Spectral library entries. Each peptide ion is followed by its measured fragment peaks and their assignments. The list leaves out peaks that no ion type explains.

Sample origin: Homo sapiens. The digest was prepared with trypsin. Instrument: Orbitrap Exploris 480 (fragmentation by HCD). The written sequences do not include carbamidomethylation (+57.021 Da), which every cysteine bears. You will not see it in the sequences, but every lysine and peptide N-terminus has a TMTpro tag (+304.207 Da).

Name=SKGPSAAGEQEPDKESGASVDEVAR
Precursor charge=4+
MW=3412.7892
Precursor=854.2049
#m/z	intensity	annotation
158.09	9	y1-NH3
175.12	62	y1
229.13	9	y2-NH3
246.16	14	y2
305.21	26	intact tag
345.22	28	y3
392.25	18	b1
412.78	10	b2 2+
441.29	14	b3 2+
474.27	100	y4
533.33	17	b5 2+
568.85	26	b6 2+
589.29	14	y5
604.37	27	b7 2+
632.88	15	b8 2+
688.36	8	y6
697.40	28	b9 2+
761.43	28	b10 2+
775.39	17	y7
776.42	46	y12 2+
825.95	37	b11 2+
846.43	10	y8
882.46	49	y14 2+
903.45	28	y9
931.99	10	b13 2+
946.98	7	y15 2+
990.48	53	y10
1080.56	11	b24 3+
1104.04	9	y18 2+
1119.53	24	y11
1650.89	8	b11
1763.91	15	y14
Confidence: almost certain